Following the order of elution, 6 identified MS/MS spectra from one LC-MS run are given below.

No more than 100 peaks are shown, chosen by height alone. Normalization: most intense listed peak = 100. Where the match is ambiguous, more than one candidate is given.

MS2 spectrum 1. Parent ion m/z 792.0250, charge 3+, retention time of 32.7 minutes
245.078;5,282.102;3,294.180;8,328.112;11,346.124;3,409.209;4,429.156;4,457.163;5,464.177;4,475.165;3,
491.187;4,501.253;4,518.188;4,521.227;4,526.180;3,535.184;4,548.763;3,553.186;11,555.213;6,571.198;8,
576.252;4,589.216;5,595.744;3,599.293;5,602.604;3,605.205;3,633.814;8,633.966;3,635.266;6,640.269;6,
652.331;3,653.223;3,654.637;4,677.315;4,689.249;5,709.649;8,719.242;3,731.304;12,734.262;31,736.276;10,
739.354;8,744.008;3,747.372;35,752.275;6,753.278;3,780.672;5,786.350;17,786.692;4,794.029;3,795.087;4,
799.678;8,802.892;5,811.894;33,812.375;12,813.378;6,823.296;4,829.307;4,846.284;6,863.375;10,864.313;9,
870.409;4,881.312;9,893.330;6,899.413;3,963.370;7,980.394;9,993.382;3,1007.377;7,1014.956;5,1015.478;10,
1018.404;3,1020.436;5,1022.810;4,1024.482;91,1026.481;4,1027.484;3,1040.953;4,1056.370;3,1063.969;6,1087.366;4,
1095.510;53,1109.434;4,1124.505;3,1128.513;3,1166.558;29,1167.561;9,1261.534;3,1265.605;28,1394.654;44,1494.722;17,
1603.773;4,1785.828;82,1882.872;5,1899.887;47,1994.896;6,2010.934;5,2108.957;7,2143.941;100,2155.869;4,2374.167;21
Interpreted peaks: [(2143.94, "y19"), (1024.48, "y9"), (1785.83, "y16"), (1095.51, "y10"), (1899.89, "y17"), (1394.65, "y13"), (747.37, "y14²⁺"), (811.89, "y15²⁺"), (734.26, "b6-H2O"), (1166.56, "y11"), (1265.61, "y12"), (786.35, "precursor-NH3³⁺"), (328.11, "b3-H2O"), (1167.56, "y11 13C"), (980.39, "b8"), (881.31, "b7"), (739.35, "y6"), (294.18, "y2"), (571.20, "b5-H2O"), (963.37, "b8-NH3"), (752.28, "b6"), (1063.97, "y19-NH3²⁺"), (1882.87, "y17-NH3"), (457.16, "b4-H2O"), (245.08, "internal DE"), (2010.93, "y18-H2O"), (1014.96, "y18²⁺"), (589.22, "b5"), (802.89, "y15-H2O²⁺"), (870.41, "y7"), (1040.95, "b19²⁺"), (521.23, "internal YEVE"), (501.25, "internal PGMSK"), (1109.43, "b9"), (409.21, "y3"), (652.33, "y5"), (753.28, "b6 13C"), (346.12, "b3"), (1261.53, "b11-H2O"), (475.17, "b4")]
Top hit: ETDENYEVEVAAPGMSKDDFK (almost certain, 99%)

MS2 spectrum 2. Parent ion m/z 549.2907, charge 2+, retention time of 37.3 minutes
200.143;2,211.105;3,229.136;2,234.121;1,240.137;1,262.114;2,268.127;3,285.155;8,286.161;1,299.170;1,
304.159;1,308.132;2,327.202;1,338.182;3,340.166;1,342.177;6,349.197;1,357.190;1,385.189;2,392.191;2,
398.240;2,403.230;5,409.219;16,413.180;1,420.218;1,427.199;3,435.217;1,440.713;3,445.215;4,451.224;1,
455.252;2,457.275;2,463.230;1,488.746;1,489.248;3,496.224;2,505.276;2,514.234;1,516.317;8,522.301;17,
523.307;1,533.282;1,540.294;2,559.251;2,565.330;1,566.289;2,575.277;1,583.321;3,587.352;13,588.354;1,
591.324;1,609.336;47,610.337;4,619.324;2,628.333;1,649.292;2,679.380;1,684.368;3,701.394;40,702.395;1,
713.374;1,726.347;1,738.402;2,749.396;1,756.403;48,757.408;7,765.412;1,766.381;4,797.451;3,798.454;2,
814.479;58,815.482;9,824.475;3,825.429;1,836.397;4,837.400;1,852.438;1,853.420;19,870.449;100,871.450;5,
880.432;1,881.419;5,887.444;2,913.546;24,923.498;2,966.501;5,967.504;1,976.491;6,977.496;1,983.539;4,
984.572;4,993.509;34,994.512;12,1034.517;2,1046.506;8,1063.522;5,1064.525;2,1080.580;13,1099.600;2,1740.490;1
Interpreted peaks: [(870.45, "y7"), (756.40, "y6"), (609.34, "y5"), (853.42, "y7-NH3"), (522.30, "y4"), (409.22, "y3"), (757.41, "y6 13C"), (342.18, "b3"), (871.45, "y7 13C"), (966.50, "y8-NH3"), (610.34, "y5 13C"), (983.54, "y8"), (489.25, "b4"), (211.11, "b2-NH3"), (338.18, "y2"), (505.28, "y4-NH3"), (559.25, "b5-NH3"), (392.19, "y3-NH3"), (523.31, "y4 13C"), (591.32, "y5-H2O"), (852.44, "y7-H2O"), (967.50, "y8-NH3 13C")]
Top hit: NLNFSIAYR (almost certain, 99%)

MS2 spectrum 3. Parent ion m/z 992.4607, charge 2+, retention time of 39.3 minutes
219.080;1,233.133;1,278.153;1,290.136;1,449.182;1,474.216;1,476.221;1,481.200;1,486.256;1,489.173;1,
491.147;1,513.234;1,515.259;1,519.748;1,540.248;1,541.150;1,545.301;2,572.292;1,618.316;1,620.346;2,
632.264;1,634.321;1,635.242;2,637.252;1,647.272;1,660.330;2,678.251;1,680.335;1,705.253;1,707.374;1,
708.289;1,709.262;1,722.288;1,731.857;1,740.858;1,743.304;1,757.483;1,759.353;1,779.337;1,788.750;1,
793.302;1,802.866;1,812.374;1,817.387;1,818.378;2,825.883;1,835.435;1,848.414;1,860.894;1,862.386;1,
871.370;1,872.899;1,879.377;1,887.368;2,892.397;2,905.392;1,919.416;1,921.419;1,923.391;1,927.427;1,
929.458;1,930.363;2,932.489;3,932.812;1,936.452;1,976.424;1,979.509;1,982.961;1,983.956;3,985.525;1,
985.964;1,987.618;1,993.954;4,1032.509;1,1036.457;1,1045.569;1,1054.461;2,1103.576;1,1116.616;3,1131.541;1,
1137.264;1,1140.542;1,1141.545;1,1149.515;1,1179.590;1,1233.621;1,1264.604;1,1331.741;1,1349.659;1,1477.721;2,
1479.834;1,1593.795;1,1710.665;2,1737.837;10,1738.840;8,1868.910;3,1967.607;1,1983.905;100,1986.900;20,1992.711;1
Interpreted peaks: [(1983.91, "precursor"), (1737.84, "y15"), (1738.84, "y15 13C"), (983.96, "precursor-NH3²⁺"), (1868.91, "y16"), (1477.72, "y13"), (892.40, "b8"), (635.24, "b5"), (1149.52, "b10-H2O"), (812.37, "y14-NH3²⁺"), (1349.66, "y12"), (489.17, "b4-H2O"), (705.25, "b6-NH3"), (817.39, "y7"), (722.29, "b6"), (927.43, "y8-H2O"), (219.08, "a2"), (860.89, "y15-NH3²⁺"), (1131.54, "y10-H2O"), (919.42, "b16²⁺")]
Top hit: DMPYQSIGFQNAFNSHK (highly likely, 90%)

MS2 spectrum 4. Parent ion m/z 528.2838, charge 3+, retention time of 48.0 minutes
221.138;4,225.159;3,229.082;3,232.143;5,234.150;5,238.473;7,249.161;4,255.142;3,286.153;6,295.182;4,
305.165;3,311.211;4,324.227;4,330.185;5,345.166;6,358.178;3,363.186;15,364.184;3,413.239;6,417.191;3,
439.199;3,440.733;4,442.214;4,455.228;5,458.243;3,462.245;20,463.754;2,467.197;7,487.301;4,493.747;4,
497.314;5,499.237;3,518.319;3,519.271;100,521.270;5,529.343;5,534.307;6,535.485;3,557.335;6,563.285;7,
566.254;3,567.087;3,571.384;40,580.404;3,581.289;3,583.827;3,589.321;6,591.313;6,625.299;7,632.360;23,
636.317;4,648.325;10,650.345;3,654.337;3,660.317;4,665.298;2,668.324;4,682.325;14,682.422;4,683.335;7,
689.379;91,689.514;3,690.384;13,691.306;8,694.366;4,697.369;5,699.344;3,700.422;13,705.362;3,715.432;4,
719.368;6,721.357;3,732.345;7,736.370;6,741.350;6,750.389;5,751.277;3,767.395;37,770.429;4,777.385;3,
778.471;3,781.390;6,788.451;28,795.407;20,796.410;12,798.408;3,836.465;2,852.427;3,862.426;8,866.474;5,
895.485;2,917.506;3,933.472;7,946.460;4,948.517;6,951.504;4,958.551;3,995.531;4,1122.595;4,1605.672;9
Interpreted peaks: [(519.27, "y5"), (689.38, "y7"), (788.45, "y8"), (632.36, "y6"), (795.41, "b7"), (462.25, "y4"), (363.19, "y3"), (682.33, "b6"), (690.38, "y7 13C"), (796.41, "b7 13C"), (467.20, "internal FDFG"), (625.30, "b5"), (933.47, "b9-H2O"), (232.14, "y2"), (951.50, "b9"), (958.55, "y10"), (777.39, "b7-H2O"), (665.30, "b6-NH3")]
Top hit: SKFDFGIVGLGVMGR (almost certain, 99%)

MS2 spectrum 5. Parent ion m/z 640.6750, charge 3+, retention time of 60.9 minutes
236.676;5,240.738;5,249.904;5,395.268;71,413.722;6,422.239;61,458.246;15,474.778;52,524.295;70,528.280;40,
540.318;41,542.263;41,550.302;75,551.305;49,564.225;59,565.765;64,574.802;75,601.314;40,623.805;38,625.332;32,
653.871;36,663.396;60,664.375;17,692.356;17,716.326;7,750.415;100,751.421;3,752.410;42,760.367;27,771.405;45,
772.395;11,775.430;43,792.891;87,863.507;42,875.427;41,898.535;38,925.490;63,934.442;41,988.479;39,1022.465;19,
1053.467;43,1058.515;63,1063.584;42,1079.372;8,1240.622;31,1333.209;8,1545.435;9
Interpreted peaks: [(750.42, "y6"), (550.30, "y4"), (524.30, "y9²⁺"), (663.40, "y5"), (551.31, "y4 13C"), (863.51, "y7"), (772.40, "b7"), (751.42, "y6 13C")]
Top hit: APLFIDDTPSLSIFDLR (highly likely, 90%)

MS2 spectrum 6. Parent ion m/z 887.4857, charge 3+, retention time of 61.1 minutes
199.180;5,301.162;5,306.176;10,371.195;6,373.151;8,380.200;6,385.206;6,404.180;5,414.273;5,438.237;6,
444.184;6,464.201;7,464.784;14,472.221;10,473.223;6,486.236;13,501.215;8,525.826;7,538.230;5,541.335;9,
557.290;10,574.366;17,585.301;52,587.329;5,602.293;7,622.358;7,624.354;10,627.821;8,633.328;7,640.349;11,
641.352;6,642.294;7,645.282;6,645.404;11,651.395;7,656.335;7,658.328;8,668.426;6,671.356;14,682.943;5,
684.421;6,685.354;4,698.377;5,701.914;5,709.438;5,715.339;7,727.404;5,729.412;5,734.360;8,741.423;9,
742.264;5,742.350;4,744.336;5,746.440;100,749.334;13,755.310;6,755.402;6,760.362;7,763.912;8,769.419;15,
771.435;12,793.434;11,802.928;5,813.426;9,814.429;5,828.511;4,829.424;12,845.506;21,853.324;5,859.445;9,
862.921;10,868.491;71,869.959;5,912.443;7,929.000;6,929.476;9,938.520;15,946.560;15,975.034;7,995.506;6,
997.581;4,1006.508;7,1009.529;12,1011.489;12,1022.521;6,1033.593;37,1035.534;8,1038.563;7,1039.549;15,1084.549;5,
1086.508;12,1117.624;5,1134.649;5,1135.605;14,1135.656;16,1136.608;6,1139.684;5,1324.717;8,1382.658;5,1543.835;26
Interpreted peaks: [(746.44, "y8"), (868.49, "b8"), (585.30, "b5"), (1033.59, "y11"), (845.51, "y9"), (574.37, "y6"), (1039.55, "b10"), (946.56, "y10"), (769.42, "b7"), (464.78, "y10-H2O²⁺"), (486.24, "b4"), (645.40, "y7"), (624.35, "y13²⁺"), (472.22, "internal GEWV"), (741.42, "a7"), (859.45, "y17-H2O²⁺"), (373.15, "internal GEW"), (1038.56, "y21²⁺"), (1022.52, "b10-NH3"), (473.22, "internal GEWV 13C"), (729.41, "y8-NH3"), (1134.65, "y12"), (698.38, "b6"), (802.93, "y16-NH3²⁺"), (1117.62, "y12-NH3")]
Top hit: IGEWVLAVGNPYNLTSTVTAGIVSAK (almost certain, 99%)

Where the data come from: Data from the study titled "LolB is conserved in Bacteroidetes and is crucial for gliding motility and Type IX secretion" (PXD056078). organism=Flavobacterium johnsoniae. The proteins were cleaved with trypsin. The instrument was timsTOF Pro.